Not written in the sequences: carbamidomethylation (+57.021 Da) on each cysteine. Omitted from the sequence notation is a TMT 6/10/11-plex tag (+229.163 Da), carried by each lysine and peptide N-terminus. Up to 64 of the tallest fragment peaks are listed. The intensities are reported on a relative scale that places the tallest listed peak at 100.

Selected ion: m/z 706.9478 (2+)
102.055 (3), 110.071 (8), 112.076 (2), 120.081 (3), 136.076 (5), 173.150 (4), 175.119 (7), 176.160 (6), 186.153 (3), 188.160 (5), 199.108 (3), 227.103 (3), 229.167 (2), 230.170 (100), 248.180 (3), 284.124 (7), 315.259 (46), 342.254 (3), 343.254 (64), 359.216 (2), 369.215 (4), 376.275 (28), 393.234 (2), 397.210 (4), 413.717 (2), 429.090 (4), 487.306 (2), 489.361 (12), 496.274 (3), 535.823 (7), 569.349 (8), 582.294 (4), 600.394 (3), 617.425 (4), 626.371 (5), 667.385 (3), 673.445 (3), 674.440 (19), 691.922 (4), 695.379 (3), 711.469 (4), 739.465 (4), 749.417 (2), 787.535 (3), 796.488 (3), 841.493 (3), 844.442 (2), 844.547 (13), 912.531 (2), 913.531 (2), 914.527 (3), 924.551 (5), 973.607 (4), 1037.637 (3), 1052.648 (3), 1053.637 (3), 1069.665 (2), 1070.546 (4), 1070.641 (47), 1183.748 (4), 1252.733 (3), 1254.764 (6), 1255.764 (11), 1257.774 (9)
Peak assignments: 102.055 (imm. E), 199.108 (PE-CO internal), 227.103 (PE internal), 230.170 (tag ion), 284.124 (PEG internal), 315.259 (a1), 343.254 (b1), 376.275 (y1), 397.210 (PEGI internal), 487.306 (y7(2+)), 489.361 (y2), 535.823 (y8(2+)), 569.349 (b3), 600.394 (y3-NH3), 617.425 (y3), 626.371 (b4), 674.440 (y4), 739.465 (b5), 787.535 (y5), 796.488 (b6), 844.547 (y6), 924.551 (b7), 973.607 (y7), 1037.637 (b8), 1052.648 (y8-H2O), 1070.641 (y8)
Top candidate: LPEGIGQLK
Certainty: 99%
Chemical formula: C59[13C]8H115N13[15N]2O17
Monoisotopic mass: 1411.8804 Da
Mass error: +0.4 ppm
Bonds covered: 8 of 8
Observed mass: 1411.881 Da
Order not shown by the fragments: none

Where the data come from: The sample derives from Rattus norvegicus. Conditions of this sample: strain: INS-1E; material: cell lysate; medium: Krebs-Ringer bicarbonate HEPES buffer; multiplexed conditions: high glucose 16.7 mM and low glucose 2.5 mM at 5, 30 and 60 min. Peptides were produced with trypsin as the protease. Instrument: LTQ Orbitrap Elite.